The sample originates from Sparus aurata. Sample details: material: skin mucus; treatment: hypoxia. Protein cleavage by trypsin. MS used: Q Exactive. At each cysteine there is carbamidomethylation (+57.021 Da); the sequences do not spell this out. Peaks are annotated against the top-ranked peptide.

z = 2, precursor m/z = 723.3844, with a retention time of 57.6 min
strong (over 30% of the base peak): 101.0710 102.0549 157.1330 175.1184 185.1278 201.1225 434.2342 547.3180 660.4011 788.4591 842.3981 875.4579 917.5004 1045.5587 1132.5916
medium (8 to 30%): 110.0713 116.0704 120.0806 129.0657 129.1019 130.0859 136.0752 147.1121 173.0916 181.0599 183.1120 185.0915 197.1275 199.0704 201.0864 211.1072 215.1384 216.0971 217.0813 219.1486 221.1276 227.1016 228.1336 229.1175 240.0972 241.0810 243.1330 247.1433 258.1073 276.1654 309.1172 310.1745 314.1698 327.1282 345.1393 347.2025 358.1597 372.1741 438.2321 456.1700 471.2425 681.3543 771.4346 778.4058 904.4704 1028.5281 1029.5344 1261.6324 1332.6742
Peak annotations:
* 175.1184 = y(1)+ +R
* 276.1654 = y(2)+ +T
* 347.2025 = y(3)+ +A
* 434.2342 = y(4)+ +S
* 547.3180 = y(5)+ +L
* 660.4011 = y(6)+ +I
* 788.4591 = y(7)+ +Q
* 917.5004 = y(8)+ +E
* 1045.5587 = y(9)+ +Q
* 1132.5916 = y(10)+ +S
* 1261.6324 = y(11)+ +E
* 1332.6742 = y(12)+ +A
* 185.1278 = b(2)+ +LA
* 314.1698 = b(3)+ +E
* 771.4346 = y(7)-NH3+
* 1028.5281 = y(9)-NH3+
* 157.1330 = a(2)+
* 173.0916 = internal-AT
* 183.1120 = internal-LS-H2O
* 199.0704 = internal-ES-H2O
* 201.0864 = internal-AE
* 201.1225 = internal-LS
* 216.0971 = internal-SQ
* 217.0813 = internal-ES
* 240.0972 = internal-QE-H2O
* 258.1073 = internal-QE
* 327.1282 = internal-ESQ-H2O
* 345.1393 = internal-ESQ
* 101.0710 = imm Q
* 102.0549 = imm E
* 1029.5344 = y(9)-NH3+ M+1
Peptide call: LAESQEQILSATR - confident, 99%
Modifications: none
Calculated monoisotopic mass: 1444.7522 Da
Error: +1.4 ppm
Explained intensity: 64%
Protein: Translocated promoter region, nuclear basket protein (TPR, A0A671VJL2)
Organism: Sparus aurata
Precursor neutral mass: 1444.754 Da
Residues the ladder does not order: none